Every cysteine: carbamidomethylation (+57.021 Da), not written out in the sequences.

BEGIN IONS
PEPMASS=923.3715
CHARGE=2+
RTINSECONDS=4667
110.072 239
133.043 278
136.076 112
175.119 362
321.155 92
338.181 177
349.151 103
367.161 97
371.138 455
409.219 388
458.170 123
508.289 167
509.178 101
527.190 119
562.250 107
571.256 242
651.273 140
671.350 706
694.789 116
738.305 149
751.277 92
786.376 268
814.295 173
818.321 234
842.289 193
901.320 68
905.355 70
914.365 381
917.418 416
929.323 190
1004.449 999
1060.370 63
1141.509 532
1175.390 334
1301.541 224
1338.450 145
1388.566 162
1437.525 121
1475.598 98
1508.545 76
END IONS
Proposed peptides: {"[-17.0265]-QVCSSCHSMDYVAYR": "99%"}
Modifications: cyclisation to pyroglutamate on the N-terminus
Formula: C76H112N22O26S3
Monoisotopic mass: 1844.7280 Da
Mass error: +0.2 ppm
Backbone bonds with an ion: 13 of 14
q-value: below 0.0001
Species: Mus musculus
Assignments:
mz,ion
175.119,y1 +R
338.181,y2 +Y
409.219,y3 +A
508.289,y4 +V
671.350,y5 +Y
786.376,y6 +D
917.418,y7 +M
1004.449,y8 +S
1141.509,y9 +H
571.256,y9(2+)
1301.541,y10 +C
651.273,y10(2+)
1388.566,y11 +S
694.789,y11(2+)
1475.598,y12 +S
738.305,y12(2+)
818.321,y13(2+) +C
371.138,b3 +[-17.0265]-QVC
458.170,b4 +S
842.289,b7 +SCH
929.323,b8 +S
1060.370,b9 +M
1175.390,b10 +D
1338.450,b11 +Y
1437.525,b12 +V
1508.545,b13 +A
321.155,y2-NH3
562.250,y9-H2O(2+)
527.190,b5-H2O
814.295,a7
914.365,parent-H2O(2+)
110.072,imm(H)
133.043,imm(C(cam))
136.076,imm(Y)

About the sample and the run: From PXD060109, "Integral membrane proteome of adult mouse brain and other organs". Organism(s): Mus musculus. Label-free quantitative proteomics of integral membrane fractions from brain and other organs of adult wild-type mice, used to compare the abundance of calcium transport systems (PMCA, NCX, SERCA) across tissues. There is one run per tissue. Experimental condition: genotype: wild type; material: skeletal muscle; extract: integral membrane fraction (carbonate-extracted); time: adult. Proteins were cut into peptides with trypsin.